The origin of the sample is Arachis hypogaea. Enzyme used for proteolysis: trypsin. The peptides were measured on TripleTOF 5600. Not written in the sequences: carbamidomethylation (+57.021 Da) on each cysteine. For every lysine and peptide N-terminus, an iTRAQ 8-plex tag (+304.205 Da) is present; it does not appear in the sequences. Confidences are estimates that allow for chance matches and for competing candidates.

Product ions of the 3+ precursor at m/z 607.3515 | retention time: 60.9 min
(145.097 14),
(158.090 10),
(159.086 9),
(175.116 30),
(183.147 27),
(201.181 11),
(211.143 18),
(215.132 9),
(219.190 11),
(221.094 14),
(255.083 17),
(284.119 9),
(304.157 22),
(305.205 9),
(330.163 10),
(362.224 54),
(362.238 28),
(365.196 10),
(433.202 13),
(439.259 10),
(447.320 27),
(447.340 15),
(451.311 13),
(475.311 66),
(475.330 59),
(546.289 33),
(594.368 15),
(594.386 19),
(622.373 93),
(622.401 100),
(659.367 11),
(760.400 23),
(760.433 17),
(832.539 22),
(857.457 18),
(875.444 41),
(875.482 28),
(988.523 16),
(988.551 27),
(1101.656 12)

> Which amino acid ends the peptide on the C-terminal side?
R = arginine.

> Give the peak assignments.
y1 +R 175.116
y2 +E 304.157
y3 +E 433.202
y4 +L 546.289
y5 +L 659.367
y6 +T 760.433
y7 +D 875.444
y8 +I 988.523
b1 +G 362.238
b2 +L 475.311
b5 +FPL 832.539
y1-NH3 158.090
a2 447.320
a3 594.386
internal IDT 330.163

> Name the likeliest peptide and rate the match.
GLFPLIDTLLEER - confident

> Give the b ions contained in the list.
b1, b2 and b5.